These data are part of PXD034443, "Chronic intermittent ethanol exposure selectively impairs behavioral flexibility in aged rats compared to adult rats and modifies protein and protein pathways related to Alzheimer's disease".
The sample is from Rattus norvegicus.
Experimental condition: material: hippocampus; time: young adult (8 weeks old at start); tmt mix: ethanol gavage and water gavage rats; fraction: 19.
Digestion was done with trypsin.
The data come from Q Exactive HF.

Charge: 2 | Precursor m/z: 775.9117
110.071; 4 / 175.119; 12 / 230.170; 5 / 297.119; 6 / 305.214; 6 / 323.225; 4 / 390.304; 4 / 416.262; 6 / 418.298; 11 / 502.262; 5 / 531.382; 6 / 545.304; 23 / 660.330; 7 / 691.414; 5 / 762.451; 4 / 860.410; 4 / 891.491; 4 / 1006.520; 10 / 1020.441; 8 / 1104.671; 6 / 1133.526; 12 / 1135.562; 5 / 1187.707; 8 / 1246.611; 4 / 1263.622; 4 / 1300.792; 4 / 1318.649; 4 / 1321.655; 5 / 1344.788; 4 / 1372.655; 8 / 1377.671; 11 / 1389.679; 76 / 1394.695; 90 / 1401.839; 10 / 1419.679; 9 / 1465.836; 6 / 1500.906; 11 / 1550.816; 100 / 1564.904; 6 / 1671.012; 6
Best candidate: (+304.21)-LLC(+57.02)AEDEQIR (secure)
Modifications: a TMTpro tag on the N-terminus and carbamidomethylation on C3
Formula: C59[13C]7H112N16[15N]2O22S
Theoretical neutral mass: 1549.8095 Da
Bonds covered: 9 of 9
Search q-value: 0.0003
Measured neutral mass: 1549.809 Da
Peak labels: 1550.816 precursor, 545.304 y4, 1133.526 y9, 175.119 y1, 418.298 b1, 1006.520 b6, 1020.441 y8, 660.330 y5, 305.214 intact tag, 531.382 b2, 416.262 y3, 1135.562 b7, 691.414 b3, 860.410 y7, 891.491 b5, 390.304 a1, 762.451 b4, 1263.622 b8